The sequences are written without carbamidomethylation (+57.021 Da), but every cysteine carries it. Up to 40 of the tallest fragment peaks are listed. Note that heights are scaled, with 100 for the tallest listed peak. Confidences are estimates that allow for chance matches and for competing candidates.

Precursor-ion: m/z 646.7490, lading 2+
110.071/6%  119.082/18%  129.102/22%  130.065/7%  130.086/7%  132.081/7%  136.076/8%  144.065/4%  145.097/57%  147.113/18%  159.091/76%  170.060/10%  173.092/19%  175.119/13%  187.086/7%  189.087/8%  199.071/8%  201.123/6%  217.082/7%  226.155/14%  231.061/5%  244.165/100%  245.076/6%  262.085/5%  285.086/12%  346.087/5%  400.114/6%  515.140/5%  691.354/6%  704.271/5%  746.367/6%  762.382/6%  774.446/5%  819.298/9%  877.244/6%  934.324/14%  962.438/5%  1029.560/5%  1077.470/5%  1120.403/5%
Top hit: TAWDDDDDDPK 0.99
Modifications: none
Molecular formula: C53H73N13O25
Calculated mass: 1291.4841 Da
Intensity explained: 63%
Bonds covered: 5 of 10
Precursor neutral mass: 1291.483 Da
Residues whose order the peaks leave open: T1-A2, W3-D4
Fragment matches: y1-H2O 129.102 | y1-NH3 130.086 | a2 145.097 | y1 147.113 | immonium W 159.091 | b2 173.092 | y2-H2O 226.155 | int. DD 231.061 | y2 244.165 | int. DDD 346.087 | y6 704.271 | y7 819.298 | y9 1120.403

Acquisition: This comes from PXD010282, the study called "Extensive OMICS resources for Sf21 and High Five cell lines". Species in the dataset: Spodoptera frugiperda and Trichoplusia ni. Proteolysis: trypsin. Processing: isotope clusters collapsed and converted to charge 1; other peaks left as measured.